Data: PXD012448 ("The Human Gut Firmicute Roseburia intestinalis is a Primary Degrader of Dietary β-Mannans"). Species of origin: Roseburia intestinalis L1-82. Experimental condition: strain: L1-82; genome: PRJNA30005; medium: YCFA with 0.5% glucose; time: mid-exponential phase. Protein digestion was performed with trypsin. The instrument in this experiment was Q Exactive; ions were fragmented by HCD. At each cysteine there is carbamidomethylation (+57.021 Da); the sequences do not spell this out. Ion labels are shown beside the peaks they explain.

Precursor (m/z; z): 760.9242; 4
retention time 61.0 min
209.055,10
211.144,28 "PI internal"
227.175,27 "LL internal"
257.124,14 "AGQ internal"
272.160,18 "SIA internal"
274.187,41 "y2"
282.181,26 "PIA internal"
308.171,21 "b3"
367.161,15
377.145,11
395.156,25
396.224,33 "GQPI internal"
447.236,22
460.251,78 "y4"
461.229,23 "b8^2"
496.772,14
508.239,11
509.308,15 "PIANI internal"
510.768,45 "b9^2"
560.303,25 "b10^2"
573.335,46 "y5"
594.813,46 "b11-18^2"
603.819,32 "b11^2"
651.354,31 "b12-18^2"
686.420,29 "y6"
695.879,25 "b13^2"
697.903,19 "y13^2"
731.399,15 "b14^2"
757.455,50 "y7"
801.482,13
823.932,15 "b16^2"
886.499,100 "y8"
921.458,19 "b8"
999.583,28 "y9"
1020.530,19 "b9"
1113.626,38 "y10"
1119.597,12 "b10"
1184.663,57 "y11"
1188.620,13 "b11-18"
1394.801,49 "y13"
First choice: GHLKPDCIVVSIAAGQPIANIEALLGEVR
How sure: confident, 99%
Modifications: only the fixed ones | Mass error: +4.5 ppm | Share of listed intensity explained: 90% | Cleavages seen: 17 of 28 | From protein: Pyrroline-5-carboxylate reductase (proC, C7G757) | Species: Roseburia intestinalis | Neutral mass: 3039.668 Da